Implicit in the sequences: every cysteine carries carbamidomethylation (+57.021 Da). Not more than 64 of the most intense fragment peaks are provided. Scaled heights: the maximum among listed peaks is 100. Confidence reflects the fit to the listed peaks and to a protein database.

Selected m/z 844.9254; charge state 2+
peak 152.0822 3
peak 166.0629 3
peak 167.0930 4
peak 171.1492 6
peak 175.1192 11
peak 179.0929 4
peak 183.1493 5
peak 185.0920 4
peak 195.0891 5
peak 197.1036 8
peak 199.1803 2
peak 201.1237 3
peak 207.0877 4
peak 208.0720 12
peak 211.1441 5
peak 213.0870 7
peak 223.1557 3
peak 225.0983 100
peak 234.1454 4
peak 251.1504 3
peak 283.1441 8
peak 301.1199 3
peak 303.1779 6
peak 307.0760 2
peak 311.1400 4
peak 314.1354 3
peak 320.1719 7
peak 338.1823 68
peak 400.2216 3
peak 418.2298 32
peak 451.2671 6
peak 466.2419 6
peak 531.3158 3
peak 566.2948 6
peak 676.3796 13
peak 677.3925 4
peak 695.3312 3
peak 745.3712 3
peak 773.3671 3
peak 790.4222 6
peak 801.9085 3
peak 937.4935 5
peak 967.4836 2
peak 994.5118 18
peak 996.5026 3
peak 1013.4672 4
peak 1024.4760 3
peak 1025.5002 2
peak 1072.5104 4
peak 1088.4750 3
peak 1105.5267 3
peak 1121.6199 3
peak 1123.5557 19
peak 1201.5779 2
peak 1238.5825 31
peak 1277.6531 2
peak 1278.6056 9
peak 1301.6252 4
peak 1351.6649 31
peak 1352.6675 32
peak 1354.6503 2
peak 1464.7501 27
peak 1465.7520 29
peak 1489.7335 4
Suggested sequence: SHLIDEGFNPIYGAR
Match confidence: high, 99%
Close rivals: none close
Modified residues: none; Theoretical neutral mass: 1687.8318 Da; Intensity explained: 72%; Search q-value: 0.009; Measured neutral mass: 1687.836 Da; Residues the ladder does not order: S1-H2, P10-I11, G13-A14
Ions assigned: [(175.1192, "y1"), (303.1779, "y3"), (466.2419, "y4"), (676.3796, "y6"), (790.4222, "y7"), (937.4935, "y8"), (994.5118, "y9"), (1123.5557, "y10"), (1238.5825, "y11"), (1351.6649, "y12"), (1464.7501, "y13"), (225.0983, "b2"), (338.1823, "b3"), (451.2671, "b4"), (566.2948, "b5"), (695.3312, "b6"), (1013.4672, "b9"), (207.0877, "b2-H2O"), (320.1719, "b3-H2O"), (197.1036, "a2"), (183.1493, "internal PI-CO"), (211.1441, "internal PI"), (223.1557, "internal HL-CO"), (251.1504, "internal HL"), (1352.6675, "y12 M+1"), (1465.7520, "y13 M+1")]

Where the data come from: The protease here was trypsin. Which instrument? Q Exactive.